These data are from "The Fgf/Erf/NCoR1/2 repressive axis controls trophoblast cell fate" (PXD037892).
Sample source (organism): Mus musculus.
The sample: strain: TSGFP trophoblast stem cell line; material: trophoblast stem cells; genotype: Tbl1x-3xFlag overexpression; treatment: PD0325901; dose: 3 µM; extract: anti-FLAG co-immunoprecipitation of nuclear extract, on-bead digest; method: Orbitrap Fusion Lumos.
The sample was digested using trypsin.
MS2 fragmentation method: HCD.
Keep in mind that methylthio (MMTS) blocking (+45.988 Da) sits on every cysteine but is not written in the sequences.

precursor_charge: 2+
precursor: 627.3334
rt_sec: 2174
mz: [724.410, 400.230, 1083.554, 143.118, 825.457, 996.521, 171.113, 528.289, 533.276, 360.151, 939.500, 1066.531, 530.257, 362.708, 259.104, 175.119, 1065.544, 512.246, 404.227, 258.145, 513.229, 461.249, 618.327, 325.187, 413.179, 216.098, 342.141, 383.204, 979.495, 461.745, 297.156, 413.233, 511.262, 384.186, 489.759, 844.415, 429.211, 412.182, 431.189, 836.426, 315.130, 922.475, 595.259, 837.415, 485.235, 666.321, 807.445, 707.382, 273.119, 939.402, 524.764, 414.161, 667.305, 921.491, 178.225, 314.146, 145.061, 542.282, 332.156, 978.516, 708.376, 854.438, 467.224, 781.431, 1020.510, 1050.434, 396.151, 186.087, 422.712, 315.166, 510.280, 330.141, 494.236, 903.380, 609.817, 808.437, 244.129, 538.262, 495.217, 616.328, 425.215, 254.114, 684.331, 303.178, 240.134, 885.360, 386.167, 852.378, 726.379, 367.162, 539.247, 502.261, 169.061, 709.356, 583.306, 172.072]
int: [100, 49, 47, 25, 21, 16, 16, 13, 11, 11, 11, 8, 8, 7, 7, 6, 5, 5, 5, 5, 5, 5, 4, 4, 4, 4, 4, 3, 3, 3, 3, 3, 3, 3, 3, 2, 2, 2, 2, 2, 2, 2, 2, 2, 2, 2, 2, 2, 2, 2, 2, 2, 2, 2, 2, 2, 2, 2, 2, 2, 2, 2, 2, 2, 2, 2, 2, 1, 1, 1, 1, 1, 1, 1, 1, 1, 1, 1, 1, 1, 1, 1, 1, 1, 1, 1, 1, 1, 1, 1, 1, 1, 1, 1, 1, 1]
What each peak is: 175.119 -> y1, 303.178 -> y2, 400.230 -> y3, 528.289 -> y4, 724.410 -> y6, 362.708 -> y6(2+), 825.457 -> y7, 413.233 -> y7(2+), 939.500 -> y8, 996.521 -> y9, 1083.554 -> y10, 542.282 -> y10(2+), 171.113 -> b2, 258.145 -> b3, 315.166 -> b4, 429.211 -> b5, 530.257 -> b6, 726.379 -> b8, 854.438 -> b9, 383.204 -> y3-NH3, 510.280 -> y4-H2O, 511.262 -> y4-NH3, 707.382 -> y6-NH3, 807.445 -> y7-H2O, 808.437 -> y7-NH3, 404.227 -> y7-H2O(2+), 921.491 -> y8-H2O, 922.475 -> y8-NH3, 461.249 -> y8-H2O(2+), 461.745 -> y8-NH3(2+), 978.516 -> y9-H2O, 979.495 -> y9-NH3, 489.759 -> y9-H2O(2+), 1065.544 -> y10-H2O, 1066.531 -> y10-NH3, 533.276 -> y10-H2O(2+), 583.306 -> y11-NH3(2+), 240.134 -> b3-H2O, 297.156 -> b4-H2O, 412.182 -> b5-NH3, 512.246 -> b6-H2O, 513.229 -> b6-NH3, 709.356 -> b8-NH3, 836.426 -> b9-H2O, 837.415 -> b9-NH3, 143.118 -> a2, 502.261 -> a6, 618.327 -> precursor-H2O(2+), 145.061 -> int(SG), 172.072 -> int(GN), 216.098 -> int(NT), 244.129 -> int(VSG), 259.104 -> int(SGN), 273.119 -> int(GNT), 325.187 -> int(PVQ), 360.151 -> int(SGNT)
Ranked matches:
  AVSGNTPVQPQR, 0.99
PTMs: none; Molecular formula: C52H88N18O18; Calculated mass: 1252.6524 Da; Mass error: -0.1 ppm; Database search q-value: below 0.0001; Protein's organism: Mus musculus; Stretches of unproven order: A1-V2, P7-V8